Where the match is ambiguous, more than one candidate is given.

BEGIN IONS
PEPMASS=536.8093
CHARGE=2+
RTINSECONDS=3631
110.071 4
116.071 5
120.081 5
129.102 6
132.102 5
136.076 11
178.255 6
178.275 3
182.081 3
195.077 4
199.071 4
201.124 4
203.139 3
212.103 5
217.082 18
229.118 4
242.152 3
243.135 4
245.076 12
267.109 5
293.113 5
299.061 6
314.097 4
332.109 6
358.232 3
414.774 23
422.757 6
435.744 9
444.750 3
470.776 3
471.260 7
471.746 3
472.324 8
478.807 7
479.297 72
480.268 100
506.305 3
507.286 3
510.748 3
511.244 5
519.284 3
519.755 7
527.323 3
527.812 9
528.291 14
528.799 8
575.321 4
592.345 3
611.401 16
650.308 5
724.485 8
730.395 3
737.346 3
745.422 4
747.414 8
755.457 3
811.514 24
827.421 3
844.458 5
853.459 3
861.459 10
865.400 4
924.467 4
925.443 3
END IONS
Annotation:
y1 132.102
y2 203.139
y4 472.324
y7^2+ 414.774
y8^2+ 479.297
b2 245.076
b3 332.109
b7^2+ 435.744
b8^2+ 471.260
y5-17 611.401
y6-17 724.485
y7-17 811.514
y8-17^2+ 470.776
b3-18 314.097
b7-17 853.459
a2 217.082
parent-17^2+ 528.291
int(SI) 201.124
Match: DESIRLRAL
How sure: 99%
Other possibilities: none close
Calculated monoisotopic mass: 1071.6037 Da
Intensity explained: 44%
Bonds covered: 6 of 8
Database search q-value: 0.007
Species: Homo sapiens

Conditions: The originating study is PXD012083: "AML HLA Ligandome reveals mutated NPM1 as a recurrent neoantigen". Species of origin: Homo sapiens. Cell lysis, HLA class I capture with W6/32 or HLA-DR capture with L243 on Protein A Sepharose, acetic acid elution, MWCO filtration, C18 StageTip desalting; nanoLC-MS/MS on in-house C18 columns, Orbitrap Elite (patients) or Fusion Lumos (cell lines). Sample conditions: clinical group: acute myeloid leukemia; extract: HLA-bound peptides (immunoprecipitation). Which protease was used? None; the peptides were measured undigested. Fragmentation: HCD.